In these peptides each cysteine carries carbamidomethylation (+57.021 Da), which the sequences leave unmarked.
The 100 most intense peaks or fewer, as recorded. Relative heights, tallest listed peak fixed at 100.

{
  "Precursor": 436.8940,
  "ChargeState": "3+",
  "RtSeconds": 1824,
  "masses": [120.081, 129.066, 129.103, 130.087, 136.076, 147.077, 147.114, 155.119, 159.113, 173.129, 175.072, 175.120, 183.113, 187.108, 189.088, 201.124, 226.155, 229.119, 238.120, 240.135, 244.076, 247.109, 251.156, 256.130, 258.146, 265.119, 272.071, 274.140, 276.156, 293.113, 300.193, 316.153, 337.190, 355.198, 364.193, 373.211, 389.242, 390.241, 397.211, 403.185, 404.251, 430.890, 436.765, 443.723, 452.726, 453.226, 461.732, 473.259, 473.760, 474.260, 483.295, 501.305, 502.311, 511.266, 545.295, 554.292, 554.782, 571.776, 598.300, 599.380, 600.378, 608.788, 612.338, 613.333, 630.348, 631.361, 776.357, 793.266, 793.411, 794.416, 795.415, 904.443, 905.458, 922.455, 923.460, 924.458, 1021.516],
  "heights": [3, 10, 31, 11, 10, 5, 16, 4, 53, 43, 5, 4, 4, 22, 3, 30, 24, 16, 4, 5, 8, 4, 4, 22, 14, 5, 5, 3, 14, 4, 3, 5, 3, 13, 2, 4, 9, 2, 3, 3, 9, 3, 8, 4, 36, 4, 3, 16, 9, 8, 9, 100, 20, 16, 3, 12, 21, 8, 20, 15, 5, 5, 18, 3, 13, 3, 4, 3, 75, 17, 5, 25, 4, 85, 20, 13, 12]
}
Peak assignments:
y1 +K 147.114
y2 +E 276.156
y3 +K 404.251
y4 +P 501.305
y4 2+ 251.156
y5 +E 630.348
y6 +Y 793.411
y6 2+ 397.211
y7 +E 922.455
y7 2+ 461.732
y8 +V 1021.516
y8 2+ 511.266
y9 2+ +S 554.782
y10 2+ +S 598.300
b2 +LS 201.124
y1-H2O 129.103
y1-NH3 130.087
y2-H2O 258.146
y4-H2O 483.295
y5-H2O 612.338
y7-H2O 904.443
y7-H2O 2+ 452.726
b2-H2O 183.113
a2 173.129
p-H2O 3+ 430.890
int SS-CO 147.077
int SV-CO 159.113
int SS 175.072
int SV 187.108
int PK 226.155
int VE 229.119
int SSV-H2O 256.130
int EY-CO 265.119
int SSV 274.140
int EY 293.113
int SVE 316.153
int EPK-H2O 337.190
int EPK 355.198
int SSVE 403.185
immonium Y 136.076
y7-H2O 2+ iso1 453.226
y4 iso1 502.311
y6 iso1 794.416
y6 iso2 795.415
y7 iso1 923.460
y7 iso2 924.458
Peptide candidates:
#1 LSSVEYEPKEK - firm, 99%
Modifications: none | Precursor error: -0.6 ppm | Order not fixed by the main ion series: none

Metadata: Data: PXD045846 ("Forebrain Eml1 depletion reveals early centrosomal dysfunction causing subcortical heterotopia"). The sample originates from Mus musculus. Proteins were cut into peptides with trypsin. Fragmentation by HCD; spectra measured on Q Exactive.